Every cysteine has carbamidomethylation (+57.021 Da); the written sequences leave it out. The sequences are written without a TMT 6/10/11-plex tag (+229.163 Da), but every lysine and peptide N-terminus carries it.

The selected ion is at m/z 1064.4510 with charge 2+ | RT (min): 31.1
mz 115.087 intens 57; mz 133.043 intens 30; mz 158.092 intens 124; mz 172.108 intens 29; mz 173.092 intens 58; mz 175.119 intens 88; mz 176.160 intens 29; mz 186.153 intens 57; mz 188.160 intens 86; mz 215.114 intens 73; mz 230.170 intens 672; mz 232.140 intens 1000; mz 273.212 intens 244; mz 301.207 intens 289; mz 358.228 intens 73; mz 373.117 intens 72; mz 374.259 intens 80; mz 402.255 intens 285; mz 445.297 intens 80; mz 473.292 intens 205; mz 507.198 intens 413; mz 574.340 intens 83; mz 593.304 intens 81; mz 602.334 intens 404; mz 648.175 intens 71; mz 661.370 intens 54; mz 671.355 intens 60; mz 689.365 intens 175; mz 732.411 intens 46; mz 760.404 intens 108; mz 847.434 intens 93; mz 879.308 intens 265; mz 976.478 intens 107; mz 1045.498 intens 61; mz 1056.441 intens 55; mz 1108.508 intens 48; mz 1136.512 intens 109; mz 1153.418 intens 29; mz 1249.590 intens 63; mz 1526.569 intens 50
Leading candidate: ATAESASECLPCDCN[Deamidated]GR - almost certain
Precursor error: +0.2 ppm | Explained intensity: 91% | From protein: Laminin subunit gamma-1 (Lamc1, F8VQJ3) | Position in protein: 329-345 | Order not fixed by the main ion series: P11-D13, C14-N15
Labelled peaks:
m/z 175.12: y1 +R
m/z 232.14: y2 +G
m/z 507.20: y4 +CN[Deamidated]
m/z 879.31: y7 +PCD
m/z 1526.57: y13
m/z 301.21: b1 +A
m/z 402.26: b2 +T
m/z 473.29: b3 +A
m/z 602.33: b4 +E
m/z 689.37: b5 +S
m/z 760.40: b6 +A
m/z 847.43: b7 +S
m/z 976.48: b8 +E
m/z 1136.51: b9 +C
m/z 1249.59: b10 +L
m/z 158.09: y1-NH3
m/z 215.11: y2-NH3
m/z 671.36: b5-H2O
m/z 273.21: a1
m/z 374.26: a2
m/z 445.30: a3
m/z 574.34: a4
m/z 661.37: a5
m/z 732.41: a6
m/z 1108.51: a9
m/z 173.09: int TA
m/z 373.12: int PCD
m/z 648.18: int PCDCN[Deamidated]
m/z 133.04: immonium C(cam)
m/z 230.17: intact tag

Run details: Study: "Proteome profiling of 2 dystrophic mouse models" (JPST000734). Sample source (organism): Mus musculus. Conditions of this sample: strain: C57BL/6 background; material: tibialis anterior muscle; health: mixed: healthy and Duchenne muscular dystrophy models; time: 16 weeks of age; multiplexed genotypes: wild type, mdx, mdx52 (3 mice each); fraction: IEF fraction 08. Cleaved with trypsin. Acquired on Q Exactive with HCD.